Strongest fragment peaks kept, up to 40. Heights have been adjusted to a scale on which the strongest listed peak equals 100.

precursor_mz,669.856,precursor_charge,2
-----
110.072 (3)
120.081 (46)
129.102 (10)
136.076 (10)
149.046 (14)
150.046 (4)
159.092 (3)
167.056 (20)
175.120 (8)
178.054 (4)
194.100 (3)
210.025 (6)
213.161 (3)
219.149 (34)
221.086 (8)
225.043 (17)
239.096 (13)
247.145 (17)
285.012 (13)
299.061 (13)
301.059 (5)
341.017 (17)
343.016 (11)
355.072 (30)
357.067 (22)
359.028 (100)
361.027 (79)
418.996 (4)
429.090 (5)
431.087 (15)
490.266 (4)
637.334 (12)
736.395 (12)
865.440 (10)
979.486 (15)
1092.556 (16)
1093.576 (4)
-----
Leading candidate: FVLNEVFEVSR (99%)
Modifications: none; Molecular formula: C62H95N15O18; Calculated mass: 1337.6980 Da; Explained intensity: 29%; Cleavages seen: 7 of 10; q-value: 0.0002; Stretches of unproven order: F1-V2, E8-S10
Marked peaks:
-----
110.072 (3) "none"
120.081 (46) "imm(F)"
129.102 (10) "none"
136.076 (10) "none"
149.046 (14) "none"
150.046 (4) "none"
159.092 (3) "none"
167.056 (20) "none"
175.120 (8) "y1"
178.054 (4) "none"
194.100 (3) "none"
210.025 (6) "none"
213.161 (3) "none"
219.149 (34) "a2"
221.086 (8) "none"
225.043 (17) "none"
239.096 (13) "none"
247.145 (17) "b2"
285.012 (13) "none"
299.061 (13) "none"
301.059 (5) "none"
341.017 (17) "none"
343.016 (11) "none"
355.072 (30) "none"
357.067 (22) "none"
359.028 (100) "none"
361.027 (79) "none"
418.996 (4) "none"
429.090 (5) "none"
431.087 (15) "none"
490.266 (4) "y4"
637.334 (12) "y5"
736.395 (12) "y6"
865.440 (10) "y7"
979.486 (15) "y8"
1092.556 (16) "y9"
1093.576 (4) "none"
-----

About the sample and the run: Digestion was done with trypsin. Data acquired on Orbitrap Fusion. The peak lists were processed by MaxQuant, which moves fragments of known charge to their 1+ m/z.